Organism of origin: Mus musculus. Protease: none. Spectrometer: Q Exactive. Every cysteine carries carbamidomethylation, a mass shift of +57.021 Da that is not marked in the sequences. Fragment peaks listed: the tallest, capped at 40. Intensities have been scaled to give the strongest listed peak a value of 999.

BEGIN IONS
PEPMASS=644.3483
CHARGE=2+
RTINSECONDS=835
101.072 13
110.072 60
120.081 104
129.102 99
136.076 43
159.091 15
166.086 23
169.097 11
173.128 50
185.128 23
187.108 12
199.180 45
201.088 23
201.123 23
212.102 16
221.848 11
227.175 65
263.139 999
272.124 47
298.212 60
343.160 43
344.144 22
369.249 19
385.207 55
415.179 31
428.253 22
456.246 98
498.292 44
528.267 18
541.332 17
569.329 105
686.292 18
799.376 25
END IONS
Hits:
#1 LLAAEAIDDIPF, 99%
Mods: none; Error: +4.8 ppm; Intensity explained: 76%; Protein: Protein disulfide-isomerase (P4hb, P09103); Position in protein: 175-186; Measured neutral mass: 1286.682 Da; Residues whose order the peaks leave open: I7-I10
Annotation: 263.139 -> y2, 569.329 -> b6, 120.081 -> Imm-F, 227.175 -> b2, 298.212 -> b3, 385.207 -> LAAE internal, 272.124 -> AAE internal, 199.180 -> a2, 498.292 -> b5, 343.160 -> AAEA internal, 415.179 -> AIDD internal, 201.088 -> AE internal, 166.086 -> y1, 185.128 -> LA internal, 344.144 -> IDD internal, 369.249 -> b4, 541.332 -> a6